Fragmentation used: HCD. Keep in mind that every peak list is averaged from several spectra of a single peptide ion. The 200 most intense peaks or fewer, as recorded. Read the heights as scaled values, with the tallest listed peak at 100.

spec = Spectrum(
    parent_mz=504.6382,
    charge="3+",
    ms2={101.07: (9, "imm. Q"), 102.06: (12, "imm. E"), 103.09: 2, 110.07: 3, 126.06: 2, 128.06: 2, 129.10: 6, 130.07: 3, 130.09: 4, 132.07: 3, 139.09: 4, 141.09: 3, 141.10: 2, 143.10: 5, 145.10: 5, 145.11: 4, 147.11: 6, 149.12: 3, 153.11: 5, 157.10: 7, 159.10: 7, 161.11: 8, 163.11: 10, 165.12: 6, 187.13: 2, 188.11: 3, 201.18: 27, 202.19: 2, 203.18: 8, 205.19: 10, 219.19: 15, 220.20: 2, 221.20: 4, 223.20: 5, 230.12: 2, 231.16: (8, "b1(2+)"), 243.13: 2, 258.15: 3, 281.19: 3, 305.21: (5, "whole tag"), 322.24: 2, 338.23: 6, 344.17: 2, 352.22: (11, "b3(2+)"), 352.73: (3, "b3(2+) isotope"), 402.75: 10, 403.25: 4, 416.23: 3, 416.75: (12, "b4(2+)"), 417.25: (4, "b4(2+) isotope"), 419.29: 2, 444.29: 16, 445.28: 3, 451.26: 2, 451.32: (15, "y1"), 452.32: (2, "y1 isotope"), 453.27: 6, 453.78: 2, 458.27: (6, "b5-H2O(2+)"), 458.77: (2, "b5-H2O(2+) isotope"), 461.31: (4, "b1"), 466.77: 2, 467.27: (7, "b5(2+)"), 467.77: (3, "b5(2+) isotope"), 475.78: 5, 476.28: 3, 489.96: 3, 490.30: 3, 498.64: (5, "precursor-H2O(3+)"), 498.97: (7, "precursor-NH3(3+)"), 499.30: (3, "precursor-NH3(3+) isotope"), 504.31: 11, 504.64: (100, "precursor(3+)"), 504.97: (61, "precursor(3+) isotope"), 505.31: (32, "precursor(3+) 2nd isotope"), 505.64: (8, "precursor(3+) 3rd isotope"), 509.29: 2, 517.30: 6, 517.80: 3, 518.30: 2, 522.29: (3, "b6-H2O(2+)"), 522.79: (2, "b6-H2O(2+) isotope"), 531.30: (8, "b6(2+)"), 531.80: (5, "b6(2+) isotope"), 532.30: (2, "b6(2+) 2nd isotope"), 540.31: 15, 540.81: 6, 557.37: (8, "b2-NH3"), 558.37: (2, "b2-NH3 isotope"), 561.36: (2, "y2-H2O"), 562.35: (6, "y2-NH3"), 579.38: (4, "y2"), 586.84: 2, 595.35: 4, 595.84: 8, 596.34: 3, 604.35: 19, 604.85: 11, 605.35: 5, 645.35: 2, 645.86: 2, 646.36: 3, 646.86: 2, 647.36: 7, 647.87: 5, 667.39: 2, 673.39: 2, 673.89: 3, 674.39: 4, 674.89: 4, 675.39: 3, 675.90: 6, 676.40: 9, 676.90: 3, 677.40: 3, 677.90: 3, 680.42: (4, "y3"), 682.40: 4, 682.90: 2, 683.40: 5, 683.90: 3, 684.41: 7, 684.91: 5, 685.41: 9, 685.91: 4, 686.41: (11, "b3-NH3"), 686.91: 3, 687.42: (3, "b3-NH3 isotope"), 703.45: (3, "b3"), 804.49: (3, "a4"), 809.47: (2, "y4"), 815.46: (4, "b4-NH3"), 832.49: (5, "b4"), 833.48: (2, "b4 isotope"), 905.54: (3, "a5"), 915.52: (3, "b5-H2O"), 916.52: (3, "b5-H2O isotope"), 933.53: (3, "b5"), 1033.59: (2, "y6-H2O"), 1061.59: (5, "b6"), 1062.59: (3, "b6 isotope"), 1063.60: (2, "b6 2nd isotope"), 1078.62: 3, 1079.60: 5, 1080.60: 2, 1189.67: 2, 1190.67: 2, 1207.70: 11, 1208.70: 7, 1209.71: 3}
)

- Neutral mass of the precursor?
  Multiplying (m/z − 1.00728) by 3 gives a neutral mass of 1510.893 Da.

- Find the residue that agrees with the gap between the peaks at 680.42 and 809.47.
  It works out to 129.05, which fits glutamate (E) (residue mass 129.04).

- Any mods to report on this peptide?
  Yes, list an iTRAQ 8-plex tag on the N-terminus and an iTRAQ 8-plex tag on K7.

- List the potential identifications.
  - (+304.21)-RIEETQK(+304.21) [0.98]

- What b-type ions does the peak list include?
  b1, b3, b4, b5 and b6.

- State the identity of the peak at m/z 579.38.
  Identity of m/z 579.38: y2 - the last 2 residues (QK), charge 1+.